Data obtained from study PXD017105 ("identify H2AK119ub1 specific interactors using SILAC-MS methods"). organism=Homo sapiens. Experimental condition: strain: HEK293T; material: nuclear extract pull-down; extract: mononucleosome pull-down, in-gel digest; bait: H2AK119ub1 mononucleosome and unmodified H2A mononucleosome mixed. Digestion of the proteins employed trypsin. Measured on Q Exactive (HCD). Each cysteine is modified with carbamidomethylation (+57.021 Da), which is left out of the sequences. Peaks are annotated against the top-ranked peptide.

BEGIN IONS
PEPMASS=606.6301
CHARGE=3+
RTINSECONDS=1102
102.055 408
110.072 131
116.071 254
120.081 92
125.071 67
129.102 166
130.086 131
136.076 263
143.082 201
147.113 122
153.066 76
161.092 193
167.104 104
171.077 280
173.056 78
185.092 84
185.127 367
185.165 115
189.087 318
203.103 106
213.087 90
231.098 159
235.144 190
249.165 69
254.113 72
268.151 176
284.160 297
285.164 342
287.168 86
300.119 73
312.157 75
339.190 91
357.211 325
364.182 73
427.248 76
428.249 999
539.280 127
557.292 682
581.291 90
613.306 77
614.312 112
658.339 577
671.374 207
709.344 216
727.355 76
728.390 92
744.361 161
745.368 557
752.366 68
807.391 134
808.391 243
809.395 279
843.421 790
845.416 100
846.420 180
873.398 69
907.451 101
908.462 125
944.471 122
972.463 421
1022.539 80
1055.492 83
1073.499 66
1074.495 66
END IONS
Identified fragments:
E immonium: 102.055
Y immonium: 136.076
internal-AA: 143.082
internal-TS-CO: 161.092
internal-TS-H2O: 171.077
internal-GD: 173.056
y1: 185.127
internal-TS: 189.087
internal-ET-CO: 203.103
internal-ET-H2O: 213.087
internal-ET: 231.098
a2: 235.144
y3: 357.211
y7-H2O 2+: 364.182
y4: 428.249
y5-H2O: 539.280
y5: 557.292
y6: 658.339
b5: 671.374
y7-H2O: 727.355
b6: 728.390
y7: 745.368
b7: 843.421
y8: 846.420
a8: 944.471
b8: 972.463
b9-H2O: 1055.492
Peptide matches:
* VYR[+10.0083]IEGDETSTEAATR[+10.0083] (near certain, 99%)
Mods: a heavy SILAC label on R3 and a heavy SILAC label on R16
Chemical formula: C62[13C]12H120N14[15N]8O30
Theoretical neutral mass: 1816.8706 Da
Mass error: -1.2 ppm
Intensity explained: 63%
Bonds covered: 10 of 15
Order taken from the database: V1-E5, A14-T15